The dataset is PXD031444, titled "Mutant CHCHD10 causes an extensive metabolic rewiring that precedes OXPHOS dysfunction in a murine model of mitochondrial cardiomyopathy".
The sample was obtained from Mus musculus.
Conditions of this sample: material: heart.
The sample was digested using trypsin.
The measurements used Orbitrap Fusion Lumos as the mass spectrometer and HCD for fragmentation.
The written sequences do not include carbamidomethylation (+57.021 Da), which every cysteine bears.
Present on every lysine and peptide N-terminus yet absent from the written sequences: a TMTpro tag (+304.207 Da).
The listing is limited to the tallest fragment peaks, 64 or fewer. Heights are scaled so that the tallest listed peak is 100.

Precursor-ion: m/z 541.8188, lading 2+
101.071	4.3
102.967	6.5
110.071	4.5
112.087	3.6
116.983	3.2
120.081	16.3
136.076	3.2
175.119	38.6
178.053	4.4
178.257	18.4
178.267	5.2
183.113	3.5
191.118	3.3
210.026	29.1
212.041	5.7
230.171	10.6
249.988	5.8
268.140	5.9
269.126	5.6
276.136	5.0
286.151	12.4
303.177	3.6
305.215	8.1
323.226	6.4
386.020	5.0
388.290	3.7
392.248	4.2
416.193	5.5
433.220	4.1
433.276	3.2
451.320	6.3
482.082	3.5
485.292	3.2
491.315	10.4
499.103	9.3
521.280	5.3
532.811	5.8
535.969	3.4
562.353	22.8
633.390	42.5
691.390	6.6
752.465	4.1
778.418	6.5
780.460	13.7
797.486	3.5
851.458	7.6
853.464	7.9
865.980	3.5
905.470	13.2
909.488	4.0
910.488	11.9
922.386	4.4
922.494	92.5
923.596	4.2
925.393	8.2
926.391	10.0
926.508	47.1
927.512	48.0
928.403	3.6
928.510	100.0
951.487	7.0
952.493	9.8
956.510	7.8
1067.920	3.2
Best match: SVAAFQR
Reliability: 0.99
PTMs: only the fixed ones
Theoretical neutral mass: 1081.6205 Da
Bonds covered: 6 of 6
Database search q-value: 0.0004
Precursor neutral mass: 1081.623 Da
Order not fixed by the main ion series: none
Identified fragments: 175.12 y1+ | 303.18 y2+ | 521.28 y4+ | 691.39 y6+ | 392.25 b1+ | 491.32 b2+ | 562.35 b3+ | 633.39 b4+ | 780.46 b5+ | 286.15 y2-NH3+ | 433.22 y3-NH3+ | 752.47 a5+ | 532.81 prec-H2O++ | 101.07 Q immonium | 112.09 R-NH3 immonium | 120.08 F immonium | 305.22 intact tag